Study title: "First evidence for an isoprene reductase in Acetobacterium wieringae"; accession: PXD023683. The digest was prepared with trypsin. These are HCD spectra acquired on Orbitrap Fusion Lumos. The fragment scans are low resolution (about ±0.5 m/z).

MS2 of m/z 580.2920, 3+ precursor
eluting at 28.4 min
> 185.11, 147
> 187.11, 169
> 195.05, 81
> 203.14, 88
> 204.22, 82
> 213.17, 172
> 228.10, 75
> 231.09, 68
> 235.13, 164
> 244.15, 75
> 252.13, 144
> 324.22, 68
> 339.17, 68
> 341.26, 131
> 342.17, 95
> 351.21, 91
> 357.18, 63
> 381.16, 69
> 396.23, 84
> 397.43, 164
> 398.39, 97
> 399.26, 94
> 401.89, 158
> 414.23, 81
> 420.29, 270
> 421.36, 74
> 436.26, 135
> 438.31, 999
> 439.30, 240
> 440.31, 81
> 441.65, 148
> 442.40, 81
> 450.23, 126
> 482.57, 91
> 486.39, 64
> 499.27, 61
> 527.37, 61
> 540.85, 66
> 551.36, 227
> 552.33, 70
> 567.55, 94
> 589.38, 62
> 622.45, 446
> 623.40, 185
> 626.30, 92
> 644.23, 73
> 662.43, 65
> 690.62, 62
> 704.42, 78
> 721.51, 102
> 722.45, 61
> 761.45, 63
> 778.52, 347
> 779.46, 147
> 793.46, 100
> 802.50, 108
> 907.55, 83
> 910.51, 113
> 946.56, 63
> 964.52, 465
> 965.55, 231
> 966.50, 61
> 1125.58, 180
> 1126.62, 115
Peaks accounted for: [(187.11, "y2-NH3"), (203.14, "a2"), (204.22, "y2"), (213.17, "b2-H2O"), (231.09, "b2"), (324.22, "y3-NH3"), (341.26, "y3"), (420.29, "y4-H2O"), (438.31, "y4"), (439.30, "y4 iso1"), (441.65, "y14+++"), (551.36, "y5"), (552.33, "y5 iso1"), (622.45, "y6"), (623.40, "y6 iso1"), (644.23, "b7-H2O"), (690.62, "y15++"), (704.42, "y7-NH3"), (721.51, "y7"), (722.45, "y7 iso1"), (761.45, "y8-NH3"), (778.52, "y8"), (779.46, "y8 iso1"), (907.55, "y9"), (946.56, "y10-H2O"), (964.52, "y10"), (965.55, "y10 iso1")]
Interpretation: ETEGSTGIGEGVAIPHGK, confident
Modifications: none; Error: +0.5 ppm; Share of listed intensity explained: 59%; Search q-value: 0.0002; Neutral mass: 1737.854 Da